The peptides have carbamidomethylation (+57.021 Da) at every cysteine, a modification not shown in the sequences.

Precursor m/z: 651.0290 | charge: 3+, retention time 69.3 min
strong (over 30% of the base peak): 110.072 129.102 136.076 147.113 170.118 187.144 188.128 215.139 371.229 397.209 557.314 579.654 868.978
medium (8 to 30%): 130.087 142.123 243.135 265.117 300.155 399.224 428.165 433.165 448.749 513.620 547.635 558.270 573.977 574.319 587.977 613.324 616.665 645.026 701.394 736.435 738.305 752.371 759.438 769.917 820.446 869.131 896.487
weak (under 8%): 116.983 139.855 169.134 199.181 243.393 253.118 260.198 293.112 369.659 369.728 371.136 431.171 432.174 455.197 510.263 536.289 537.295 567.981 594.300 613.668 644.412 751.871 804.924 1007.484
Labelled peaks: 147.113 y1 | 260.198 y2 | 644.412 y5 | 759.438 y6 | 896.487 y7 | 448.749 y7²⁺ | 701.394 y11²⁺ | 769.917 y12²⁺ | 820.446 y13²⁺ | 868.978 y14²⁺ | 579.654 y14³⁺ | 215.139 b2 | 129.102 y1-H2O | 130.087 y1-NH3 | 187.144 a2 | 645.026 precursor-H2O³⁺ | 300.155 int TPT | 110.072 immonium H | 136.076 immonium Y
Top candidate: LTPTHYLTKHDVERLK - 99%
Formula: C88H143N25O25
Precursor mass error: -1.8 ppm
Cleavages seen: 9 of 15
From protein: Dolichyl-diphosphooligosaccharide--protein glycosyltransferase subunit 2 (RPN2, P04844)
Organism: Homo sapiens

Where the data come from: Sample organism: Homo sapiens. Conditions of this sample: method: Q Exactive, LC-MS/MS. The fragmentation method was HCD.